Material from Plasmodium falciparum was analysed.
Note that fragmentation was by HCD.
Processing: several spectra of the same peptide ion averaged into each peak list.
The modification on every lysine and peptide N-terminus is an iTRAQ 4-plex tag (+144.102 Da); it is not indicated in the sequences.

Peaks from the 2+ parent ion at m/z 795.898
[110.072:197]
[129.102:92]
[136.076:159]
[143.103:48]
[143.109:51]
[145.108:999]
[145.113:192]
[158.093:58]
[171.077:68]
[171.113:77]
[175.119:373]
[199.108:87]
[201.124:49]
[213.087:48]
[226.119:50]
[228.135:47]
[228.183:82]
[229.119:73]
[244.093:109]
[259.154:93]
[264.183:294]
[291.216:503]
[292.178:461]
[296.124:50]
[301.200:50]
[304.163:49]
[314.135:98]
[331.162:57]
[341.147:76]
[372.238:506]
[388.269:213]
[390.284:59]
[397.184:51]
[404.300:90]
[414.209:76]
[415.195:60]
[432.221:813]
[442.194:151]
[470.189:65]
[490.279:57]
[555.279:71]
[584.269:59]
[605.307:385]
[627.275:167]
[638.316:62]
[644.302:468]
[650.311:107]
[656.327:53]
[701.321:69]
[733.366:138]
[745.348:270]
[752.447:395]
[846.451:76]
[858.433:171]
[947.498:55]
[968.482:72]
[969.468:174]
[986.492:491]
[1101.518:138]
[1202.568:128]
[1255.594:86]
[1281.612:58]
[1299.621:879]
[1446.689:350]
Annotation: 175.119 [y1]; 304.163 [y2]; 432.221 [y3]; 644.302 [y5]; 745.348 [y6]; 858.433 [y7]; 986.492 [y8]; 1101.518 [y9]; 1202.568 [y10]; 1299.621 [y11]; 650.311 [y11++]; 292.178 [b1]; 490.279 [b3]; 605.307 [b4]; 733.366 [b5]; 846.451 [b6]; 947.498 [b7]; 158.093 [y1-NH3]; 414.209 [y3-H2O]; 415.195 [y3-NH3]; 627.275 [y5-NH3]; 968.482 [y8-H2O]; 969.468 [y8-NH3]; 1281.612 [y11-H2O]; 264.183 [a1]; 171.113 [PT-CO internal]; 199.108 [PT internal]; 213.087 [PD internal]; 244.093 [DQ internal]; 296.124 [PTD-H2O internal]; 314.135 [PTD internal]; 341.147 [PDQ internal]; 442.194 [PTDQ internal]; 470.189 [PDQE internal]; 555.279 [PTDQL internal]; 656.327 [PTDQLT internal]; 145.108 [intact tag]
Call: FPTDQLTPDQER (near certain, 99%)
Mods: only the fixed ones
Calculated monoisotopic mass: 1589.7807 Da
Matched intensity: 68%
Order not fixed by the main ion series: P8-D9